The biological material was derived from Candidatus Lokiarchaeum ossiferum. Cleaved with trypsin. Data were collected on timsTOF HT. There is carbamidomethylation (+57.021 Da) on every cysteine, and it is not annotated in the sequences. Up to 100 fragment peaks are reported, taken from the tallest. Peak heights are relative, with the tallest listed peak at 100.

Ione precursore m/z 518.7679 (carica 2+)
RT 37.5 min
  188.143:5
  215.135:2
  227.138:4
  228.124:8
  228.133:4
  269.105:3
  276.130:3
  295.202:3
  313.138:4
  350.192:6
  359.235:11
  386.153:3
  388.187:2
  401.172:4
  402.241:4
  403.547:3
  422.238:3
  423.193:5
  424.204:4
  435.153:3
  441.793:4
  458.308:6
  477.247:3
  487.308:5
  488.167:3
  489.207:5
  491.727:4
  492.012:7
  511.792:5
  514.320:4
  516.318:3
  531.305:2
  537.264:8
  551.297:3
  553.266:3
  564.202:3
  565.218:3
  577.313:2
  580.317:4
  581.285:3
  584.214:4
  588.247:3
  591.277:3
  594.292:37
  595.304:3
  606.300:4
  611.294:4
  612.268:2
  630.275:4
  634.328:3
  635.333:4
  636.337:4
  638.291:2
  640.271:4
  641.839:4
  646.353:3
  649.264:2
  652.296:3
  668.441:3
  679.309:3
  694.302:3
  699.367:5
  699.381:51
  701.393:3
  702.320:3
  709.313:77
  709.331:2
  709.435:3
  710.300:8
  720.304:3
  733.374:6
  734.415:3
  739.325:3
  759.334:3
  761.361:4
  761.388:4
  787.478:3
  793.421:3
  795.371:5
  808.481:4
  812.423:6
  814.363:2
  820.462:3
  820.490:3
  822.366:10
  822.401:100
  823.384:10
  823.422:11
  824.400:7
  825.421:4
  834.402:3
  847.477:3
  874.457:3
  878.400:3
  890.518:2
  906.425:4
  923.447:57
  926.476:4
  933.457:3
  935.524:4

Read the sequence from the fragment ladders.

Precursor record: m/z 518.7679 | charge 2+ | neutral mass 1035.521 Da.

y ladder from the C-terminus, baseline water + proton = 19.018:
y(n) 422.238: +403.220 = an unread stretch
y(n) 537.264: +115.026 = D
y(n) 594.292: +57.028 = G
y(n) 709.313: +115.021 = D
y(n) 822.401: +113.088 = L/I
y(n) 923.447: +101.046 = T
The whole peptide (MH+) lies 113.08 above the last y ion, matching L/I

Reading, N- to C-terminus: LTLDGD[gap 403.220] (unresolved stretches are given as masses). Each L may be isoleucine.

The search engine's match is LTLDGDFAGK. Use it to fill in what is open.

The gap of 403.220 is FAGK, calculated 403.222.
Total: 1035.524 Da calculated, 1035.521 Da from the precursor.

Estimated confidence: very strong, 99%
Fragment assignments: 215.135 = b2, 422.238 = y4, 435.153 = internal DGDF, 537.264 = y5, 594.292 = y6, 709.313 = y7, 822.401 = y8, 906.425 = y9-NH3, 923.447 = y9